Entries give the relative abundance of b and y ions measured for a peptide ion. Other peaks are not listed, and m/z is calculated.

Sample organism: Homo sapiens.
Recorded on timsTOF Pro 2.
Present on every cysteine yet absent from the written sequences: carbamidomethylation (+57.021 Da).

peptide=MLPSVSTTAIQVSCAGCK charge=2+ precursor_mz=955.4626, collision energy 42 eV
307.143   76.7 [y2]
364.165   71.9 [y3]
435.202   56.7 [y4]
528.285   67.6 [b5]
595.233   65.7 [y5]
615.317   36.2 [b6]
682.265   67.6 [y6]
716.365   26.2 [b7]
781.333   96.2 [y7]
817.412   100.0 [b8]
888.450   37.1 [b9]
909.392   38.6 [y8]
1001.534   43.8 [b10]
1022.476   88.1 [y9]
1093.513   74.3 [y10]
1194.561   63.8 [y11]
1228.661   29.5 [b12]
1295.608   36.2 [y12]
1315.693   34.8 [b13]
1382.640   4.8 [y13]
1481.709   4.8 [y14]

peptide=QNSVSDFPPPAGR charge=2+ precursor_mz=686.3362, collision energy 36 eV
232.140   48.2 [y2]
497.283   39.7 [y5]
516.241   100.0 [b5]
594.336   63.6 [y6]
631.268   61.5 [b6]
741.404   62.7 [y7]
856.431   63.6 [y8]
943.463   32.8 [y9]
1042.532   34.0 [y10]
1140.532   4.0 [b11]

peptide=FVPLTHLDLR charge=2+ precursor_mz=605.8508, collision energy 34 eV
288.203   100.0 [y2]
403.230   28.9 [y3]
516.314   28.9 [y4]
653.373   37.7 [y5]
754.421   29.7 [y6]
867.505   39.3 [y7]
923.499   21.8 [b8]
964.557   56.2 [y8]

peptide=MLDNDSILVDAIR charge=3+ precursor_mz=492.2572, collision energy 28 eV
474.202   78.5 [b4]
474.267   100.0 [y4]
573.336   75.8 [y5]
676.261   45.2 [b6]
686.420   31.7 [y6]

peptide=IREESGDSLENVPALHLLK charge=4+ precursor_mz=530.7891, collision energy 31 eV
312.216   58.3 [y5(2+)]
373.281   75.1 [y3]
510.340   54.9 [y4]
528.278   65.8 [b4]
567.338   51.0 [y10(2+)]
615.310   30.7 [b5]
623.424   33.1 [y5]
672.331   38.5 [b6]
694.461   53.7 [y6]
787.358   100.0 [b7]
791.514   59.9 [y7]
874.390   43.2 [b8]
874.434   11.7 [b16(2+)]
987.474   23.4 [b9]

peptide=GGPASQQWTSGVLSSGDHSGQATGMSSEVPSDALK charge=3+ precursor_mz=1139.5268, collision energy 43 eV
331.234   100.0 [y3]
498.231   92.8 [b6]
630.346   40.4 [y6]
729.414   80.7 [y7]
812.369   74.1 [b8]
945.489   42.2 [y9]
1032.521   54.2 [y10]

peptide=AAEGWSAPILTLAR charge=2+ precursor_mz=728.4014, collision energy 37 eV
329.146   63.4 [b4]
460.288   53.5 [y4]
515.225   47.9 [b5]
573.372   46.1 [y5]
602.257   48.7 [b6]
673.294   36.6 [b7]
686.456   48.3 [y6]
783.509   100.0 [y7]
854.546   97.0 [y8]
883.431   33.6 [b9]
941.578   68.9 [y9]
1127.657   4.7 [y10]
1184.679   95.7 [y11]

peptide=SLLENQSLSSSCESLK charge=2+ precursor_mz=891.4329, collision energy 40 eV
260.197   66.8 [y2]
314.207   68.8 [b3]
347.229   42.8 [y3]
443.250   100.0 [b4]
636.302   50.0 [y5]
685.352   65.4 [b6]
723.334   66.4 [y6]
772.384   6.2 [b7]
810.366   53.9 [y7]
885.468   69.2 [b8]
897.398   48.6 [y8]
972.500   21.2 [b9]
1010.482   42.8 [y9]
1097.514   49.5 [y10]
1146.564   35.6 [b11]
1225.573   62.0 [y11]

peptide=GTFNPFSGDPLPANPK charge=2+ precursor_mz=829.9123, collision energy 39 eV
244.166   66.5 [y2]
358.208   84.2 [y3]
420.188   68.9 [b4]
517.241   66.5 [b5]
526.298   100.0 [y5]
639.382   40.9 [y6]
664.309   56.6 [b6]
736.435   58.1 [y7]
751.341   53.2 [b7]
908.484   19.2 [y9]
923.389   40.9 [b9]
995.516   42.8 [y10]
1142.584   47.3 [y11]
1239.637   59.6 [y12]

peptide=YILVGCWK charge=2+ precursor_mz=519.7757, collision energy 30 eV
277.155   35.5 [b2]
333.192   19.3 [y2]
390.239   25.5 [b3]
493.223   16.6 [y3]
550.244   37.6 [y4]
649.313   34.1 [y5]
762.397   100.0 [y6]
875.481   15.8 [y7]

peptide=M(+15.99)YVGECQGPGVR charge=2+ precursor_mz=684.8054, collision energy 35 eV
311.106   55.9 [b2]
410.174   81.4 [b3]
428.262   100.0 [y4]
485.283   60.6 [y5]
613.342   53.7 [y6]
773.372   92.0 [y7]
884.328   31.4 [b7]
902.415   58.5 [y8]
941.349   48.4 [b8]
959.436   78.7 [y9]
1058.505   61.2 [y10]
1221.568   13.8 [y11]